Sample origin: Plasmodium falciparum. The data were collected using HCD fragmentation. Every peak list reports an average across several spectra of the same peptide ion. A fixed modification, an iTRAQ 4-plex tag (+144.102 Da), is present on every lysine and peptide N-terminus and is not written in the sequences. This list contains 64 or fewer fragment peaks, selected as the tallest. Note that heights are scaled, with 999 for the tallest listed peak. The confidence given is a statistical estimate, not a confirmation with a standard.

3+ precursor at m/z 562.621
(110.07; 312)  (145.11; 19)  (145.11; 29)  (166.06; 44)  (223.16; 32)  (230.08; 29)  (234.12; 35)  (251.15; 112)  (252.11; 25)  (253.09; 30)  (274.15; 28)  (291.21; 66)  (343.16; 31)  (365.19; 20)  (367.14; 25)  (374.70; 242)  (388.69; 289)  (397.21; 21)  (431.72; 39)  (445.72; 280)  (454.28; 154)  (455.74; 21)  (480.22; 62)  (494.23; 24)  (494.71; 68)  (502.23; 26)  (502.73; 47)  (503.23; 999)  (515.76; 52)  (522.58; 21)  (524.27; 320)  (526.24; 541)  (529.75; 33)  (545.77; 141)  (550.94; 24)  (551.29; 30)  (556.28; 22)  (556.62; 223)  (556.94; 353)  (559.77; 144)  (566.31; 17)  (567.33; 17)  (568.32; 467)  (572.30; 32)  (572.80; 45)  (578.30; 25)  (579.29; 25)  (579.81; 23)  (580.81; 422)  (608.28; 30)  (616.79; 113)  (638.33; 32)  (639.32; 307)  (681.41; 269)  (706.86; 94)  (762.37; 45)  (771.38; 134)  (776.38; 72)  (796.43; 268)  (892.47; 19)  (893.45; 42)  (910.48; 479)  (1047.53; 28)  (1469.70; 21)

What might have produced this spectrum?
EHDIHNDINYK (99%)

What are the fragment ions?
  291.21 y1
  454.28 y2
  568.32 y3
  681.41 y4
  796.43 y5
  910.48 y6
  455.74 y6^2
  1047.53 y7
  524.27 y7^2
  580.81 y8^2
  638.33 y9^2
  706.86 y10^2
  274.15 b1
  526.24 b3
  639.32 b4
  776.38 b5
  388.69 b5^2
  445.72 b6^2
  503.23 b7^2
  559.77 b8^2
  616.79 b9^2
  551.29 y3-NH3
  892.47 y6-H2O
  893.45 y6-NH3
  515.76 y7-NH3^2
  572.30 y8-NH3^2
  494.23 b7-H2O^2
  494.71 b7-NH3^2
  608.28 b9-NH3^2
  556.62 precursor-H2O^3
  556.94 precursor-NH3^3
  223.16 int. IH-CO
  230.08 int. ND
  251.15 int. IH
  252.11 int. HN
  253.09 int. HD
  343.16 int. NDI
  365.19 int. IHN
  367.14 int. HND
  480.22 int. DIHN
  110.07 imm. H
  145.11 whole tag
  572.80 y8-NH3^2 M+1

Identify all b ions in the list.
b1, b3, b4, b5, b6, b7, b8 and b9.